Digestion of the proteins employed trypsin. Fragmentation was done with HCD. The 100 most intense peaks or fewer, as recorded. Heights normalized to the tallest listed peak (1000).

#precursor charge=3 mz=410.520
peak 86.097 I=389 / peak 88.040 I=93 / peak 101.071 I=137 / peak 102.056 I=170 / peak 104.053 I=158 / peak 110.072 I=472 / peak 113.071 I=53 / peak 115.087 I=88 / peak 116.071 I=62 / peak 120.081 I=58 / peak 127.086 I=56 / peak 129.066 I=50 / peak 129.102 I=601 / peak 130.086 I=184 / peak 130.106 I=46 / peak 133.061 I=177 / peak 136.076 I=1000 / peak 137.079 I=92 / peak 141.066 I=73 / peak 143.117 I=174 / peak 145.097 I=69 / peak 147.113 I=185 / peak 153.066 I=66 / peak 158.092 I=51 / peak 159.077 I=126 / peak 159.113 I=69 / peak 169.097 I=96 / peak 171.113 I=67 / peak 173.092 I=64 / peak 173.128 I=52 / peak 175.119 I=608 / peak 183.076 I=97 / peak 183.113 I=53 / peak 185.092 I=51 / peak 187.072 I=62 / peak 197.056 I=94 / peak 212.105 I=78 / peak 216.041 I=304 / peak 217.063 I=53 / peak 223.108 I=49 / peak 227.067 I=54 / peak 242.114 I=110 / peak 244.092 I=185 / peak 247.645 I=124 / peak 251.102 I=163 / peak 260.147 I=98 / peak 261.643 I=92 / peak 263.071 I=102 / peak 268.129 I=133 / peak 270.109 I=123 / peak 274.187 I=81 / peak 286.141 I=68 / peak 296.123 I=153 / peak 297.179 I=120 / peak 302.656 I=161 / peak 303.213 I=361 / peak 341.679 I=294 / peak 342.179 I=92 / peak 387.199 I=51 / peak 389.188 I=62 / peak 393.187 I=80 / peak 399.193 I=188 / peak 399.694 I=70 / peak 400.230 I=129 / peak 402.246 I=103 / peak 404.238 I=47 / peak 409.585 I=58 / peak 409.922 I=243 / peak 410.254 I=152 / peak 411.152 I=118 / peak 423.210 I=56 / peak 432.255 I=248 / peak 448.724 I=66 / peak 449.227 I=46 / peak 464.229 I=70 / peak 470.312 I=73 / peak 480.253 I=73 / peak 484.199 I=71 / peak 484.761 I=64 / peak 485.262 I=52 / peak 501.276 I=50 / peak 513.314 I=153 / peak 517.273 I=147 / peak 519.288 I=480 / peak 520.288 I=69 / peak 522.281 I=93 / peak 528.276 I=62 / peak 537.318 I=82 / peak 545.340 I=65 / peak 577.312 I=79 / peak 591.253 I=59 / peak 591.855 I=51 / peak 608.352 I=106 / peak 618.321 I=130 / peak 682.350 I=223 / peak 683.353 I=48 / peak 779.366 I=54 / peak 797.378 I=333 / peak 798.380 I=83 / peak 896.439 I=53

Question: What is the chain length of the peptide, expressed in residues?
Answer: A total of 10 residues.

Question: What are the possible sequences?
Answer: M[+15.9949]DAVDYSEKR
Estimated probability: 99%

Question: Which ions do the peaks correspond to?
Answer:
175.12: y(1)
303.21: y(2)
432.26: y(3)
519.29: y(4)
260.15: y(4)^2+
682.35: y(5)
341.68: y(5)^2+
797.38: y(6)
399.19: y(6)^2+
896.44: y(7)
448.72: y(7)^2+
263.07: b(2)
158.09: y(1)-NH3
501.28: y(4)-H2O
779.37: y(6)-H2O
270.11: b(3)-CH4SO
389.19: parent-CH4SO^3+
286.14: int DAV
88.04: immonium D
102.06: immonium E
104.05: immonium M
136.08: immonium Y
137.08: immonium Y iso1
342.18: y(5)^2+ iso1
399.69: y(6)^2+ iso1
449.23: y(7)^2+ iso1
520.29: y(4) iso1
683.35: y(5) iso1
798.38: y(6) iso1

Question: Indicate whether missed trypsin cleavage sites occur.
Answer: Yes, 1: after K9.

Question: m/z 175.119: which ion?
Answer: m/z 175.119 is identified as y(1), representing the last residue (R), charge 1+.